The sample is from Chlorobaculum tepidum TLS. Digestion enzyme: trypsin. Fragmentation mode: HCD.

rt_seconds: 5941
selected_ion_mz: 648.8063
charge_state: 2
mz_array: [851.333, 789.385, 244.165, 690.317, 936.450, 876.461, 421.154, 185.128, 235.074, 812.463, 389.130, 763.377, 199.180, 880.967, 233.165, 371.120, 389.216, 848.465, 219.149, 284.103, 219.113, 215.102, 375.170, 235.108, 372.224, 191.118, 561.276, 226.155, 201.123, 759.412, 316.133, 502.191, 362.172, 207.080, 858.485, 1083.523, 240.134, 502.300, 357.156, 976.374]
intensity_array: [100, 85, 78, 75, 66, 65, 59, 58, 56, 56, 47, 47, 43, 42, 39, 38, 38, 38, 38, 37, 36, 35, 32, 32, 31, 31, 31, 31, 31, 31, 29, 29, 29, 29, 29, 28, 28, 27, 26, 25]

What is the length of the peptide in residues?
10 residues.

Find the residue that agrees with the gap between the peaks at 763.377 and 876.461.
The match is leucine or isoleucine (L/I): gap 113.084, residue mass 113.084.

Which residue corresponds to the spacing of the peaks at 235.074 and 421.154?
The gap amounts to 186.080; the matching residue is tryptophan (W) at residue mass 186.079.

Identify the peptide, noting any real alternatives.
{"M[Oxidation]SWLNM[Oxidation]LNQK": "very strong"}

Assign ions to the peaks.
{"y7": 876.46, "b3": 421.15, "b2": 235.07, "y7-CH4SO": 812.46, "y6": 763.38, "y3": 389.22, "a2": 207.08, "y4": 502.30, "b3-CH4SO": 357.16}
Probably mixed in: VDFFVENGTNR, 2+, precursor 649.31. Ions: b2 215.10, b3 362.17, y5 561.28, y6 690.32, y7 789.39, y8 936.45, y9 1083.52